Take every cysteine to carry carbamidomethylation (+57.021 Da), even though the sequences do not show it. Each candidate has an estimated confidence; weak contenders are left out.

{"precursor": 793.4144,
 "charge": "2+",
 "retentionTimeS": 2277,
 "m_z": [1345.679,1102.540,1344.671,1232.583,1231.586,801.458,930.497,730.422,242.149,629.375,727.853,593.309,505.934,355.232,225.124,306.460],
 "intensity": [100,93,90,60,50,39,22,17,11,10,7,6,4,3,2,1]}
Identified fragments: [(629.375, "y6"), (730.422, "y7 +T"), (801.458, "y8 +A"), (930.497, "y9 +E"), (1102.540, "y11 +GD"), (1231.586, "y12 +E"), (1344.671, "y13 +L"), (242.149, "b2 +LQ"), (355.232, "b3 +L"), (727.853, "y14-H2O++"), (225.124, "b2-NH3"), (1232.583, "y12 isotope"), (1345.679, "y13 isotope")]
Candidates, best first:
1. LQLEGDEATGANIVR (99%)
Molecular formula: C66H112N20O25
Calculated mass: 1584.8107 Da
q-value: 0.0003
From protein: Chaperonin GroEL (groEL, A0AAI8ZJ92)
Location: 428-442
Protein's organism: Clavibacter nebraskensis
Order not shown by the fragments: L1-Q2, G5-D6, G10-R15

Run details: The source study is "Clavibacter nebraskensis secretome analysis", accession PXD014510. Species of origin: Clavibacter nebraskensis NCPPB 2581. Cells removed by centrifugation and filtration; filtrate concentrated (10 kDa), TCA-acetone precipitation, reduction, alkylation, dialysis, trypsin digestion, C18 desalting; nanoLC (C18, 120 min gradient) Q Exactive. Recorded for this sample: material: bacterial secretome; strain: DOAB232 (weakly aggressive); medium: tomato xylem sap (non-host). Protease: trypsin. MS used: Q Exactive.